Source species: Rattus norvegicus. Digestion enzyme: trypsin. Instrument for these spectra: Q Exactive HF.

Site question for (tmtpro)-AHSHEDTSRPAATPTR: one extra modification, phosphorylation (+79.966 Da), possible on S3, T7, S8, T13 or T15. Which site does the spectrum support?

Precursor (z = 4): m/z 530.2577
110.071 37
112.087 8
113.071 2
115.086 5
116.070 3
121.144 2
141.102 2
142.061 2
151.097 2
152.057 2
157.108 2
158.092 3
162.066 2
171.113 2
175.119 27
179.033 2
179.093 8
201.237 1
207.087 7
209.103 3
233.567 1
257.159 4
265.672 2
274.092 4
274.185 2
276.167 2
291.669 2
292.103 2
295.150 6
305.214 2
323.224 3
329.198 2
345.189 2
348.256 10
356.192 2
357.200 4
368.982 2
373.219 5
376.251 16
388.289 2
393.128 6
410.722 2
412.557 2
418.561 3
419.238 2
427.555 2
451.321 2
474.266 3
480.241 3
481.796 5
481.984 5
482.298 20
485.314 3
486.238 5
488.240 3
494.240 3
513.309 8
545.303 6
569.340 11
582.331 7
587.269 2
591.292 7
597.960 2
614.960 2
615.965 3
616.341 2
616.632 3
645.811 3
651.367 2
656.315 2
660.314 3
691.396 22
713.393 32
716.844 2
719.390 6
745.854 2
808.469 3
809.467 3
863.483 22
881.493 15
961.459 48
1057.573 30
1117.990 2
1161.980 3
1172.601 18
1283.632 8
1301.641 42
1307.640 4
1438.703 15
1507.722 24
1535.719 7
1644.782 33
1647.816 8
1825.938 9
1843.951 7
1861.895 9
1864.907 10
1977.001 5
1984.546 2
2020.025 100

(tmtpro)-AHS(ph)HEDTSRPAATPTR, modified at S3. Modification at S3 explains y10 at 1057.573, y11 at 1172.601 and y12 at 1301.641; modification at T7 does not. Fits S3, not S8: y10 at 1057.573, y11 at 1172.601 and y12 at 1301.641. S3, not T13, is consistent with y7 at 713.393, y10 at 1057.573 and y12 at 1301.641.

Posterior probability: 99%
Fragment matches: y1 (175.119); y2 (276.167); y3 (373.219); y4 (474.266); y5 (545.303); y6 (616.341); y7 (713.393); y7++ (357.200); y10 (1057.573); y11 (1172.601); y12 (1301.641); y13 (1438.703); y13+++ (480.241); b1 (376.251); b2 (513.309); b2++ (257.159); y1-H2O (157.108); y1-NH3 (158.092); y3-NH3 (356.192); y12-H2O (1283.632); y14-H3PO4 (1507.722); y15-H3PO4 (1644.782); b3-H3PO4 (582.331); b3-H3PO4++ (291.669); b4-H3PO4 (719.390); b9-H3PO4 (1307.640); b13-H3PO4 (1647.816); a1 (348.256); a2 (485.314); int. TSR (345.189); H immonium (110.071); R-NH3 immonium (112.087); cleaved tag (305.214)